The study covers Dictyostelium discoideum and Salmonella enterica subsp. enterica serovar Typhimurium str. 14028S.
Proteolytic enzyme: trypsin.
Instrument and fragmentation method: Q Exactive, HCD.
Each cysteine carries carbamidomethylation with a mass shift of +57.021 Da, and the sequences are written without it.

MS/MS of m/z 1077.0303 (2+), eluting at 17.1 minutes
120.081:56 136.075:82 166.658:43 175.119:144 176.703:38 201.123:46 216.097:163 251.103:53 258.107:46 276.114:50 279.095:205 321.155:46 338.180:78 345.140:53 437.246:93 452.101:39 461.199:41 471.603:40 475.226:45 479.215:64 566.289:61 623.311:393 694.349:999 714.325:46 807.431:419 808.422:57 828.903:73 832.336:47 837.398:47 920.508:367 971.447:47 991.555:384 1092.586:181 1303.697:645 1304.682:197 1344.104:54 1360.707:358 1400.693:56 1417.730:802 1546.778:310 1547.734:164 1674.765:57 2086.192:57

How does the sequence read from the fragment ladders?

Converting the precursor at m/z 1077.0303 (2+) to neutral mass gives 2152.046 Da.

y series | from C-terminus | start H2O + H+ (19.018):
y1 175.119: +156.101 = R
y2 338.180: +163.061 = Y
y3 437.246: +99.066 = V
y4 566.289: +129.043 = E
y5 623.311: +57.022 = G
y6 694.349: +71.038 = A
y7 807.431: +113.082 = L/I
y8 920.508: +113.077 = L/I
y9 991.555: +71.047 = A
y10 1092.586: +101.031 = T
y12 1303.697: +211.111 = possibly N + P (order not shown)
y13 1360.707: +57.010 = G
y14 1417.730: +57.023 = G
y15 1546.778: +129.048 = E
From the last y ion up to MH+: 606.28 = a gap that this step does not resolve

The b-ion series, read from the N-terminus, with a start of 1.007 (one proton):
b2 279.095: +278.088 = possibly D + Y, or M + M(+15.99) (order not shown)
b4 479.215: +200.120 = possibly L/I + S, or T + V (order not shown)

b 479.215 plus y 1546.778 differs from the neutral mass plus two protons by 128.07 = Q

The steps fix [gap 278.088][gap 200.120]QEGG[gap 211.111]TALLAGEVYR, where a mass stands for residues that they leave open. Leu and Ile weigh the same, so both are written L.

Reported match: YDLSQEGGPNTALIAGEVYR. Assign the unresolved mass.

The gap of 278.088 is YD, calculated 278.090.
The gap of 200.120 is LS, calculated 200.116.
The gap of 211.111 is PN, calculated 211.096.
Calculated mass 2152.044 Da; observed 2152.046 Da.

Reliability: confident
Ions assigned:
- imm. Y, 136.075
- y1, 175.119
- int LS, 201.123
- int SQ, 216.097
- a2, 251.103
- int QE, 258.107
- b2, 279.095
- y2-NH3, 321.155
- y2, 338.180
- int SQE, 345.140
- y3, 437.246
- b4-H2O, 461.199
- b4, 479.215
- y4, 566.289
- y5, 623.311
- y6, 694.349
- y7, 807.431
- y16-H2O^2+, 828.903
- b8-H2O, 832.336
- y8, 920.508
- y9, 991.555
- y10, 1092.586
- y12, 1303.697
- y13, 1360.707
- y14-NH3, 1400.693
- y14, 1417.730
- y15, 1546.778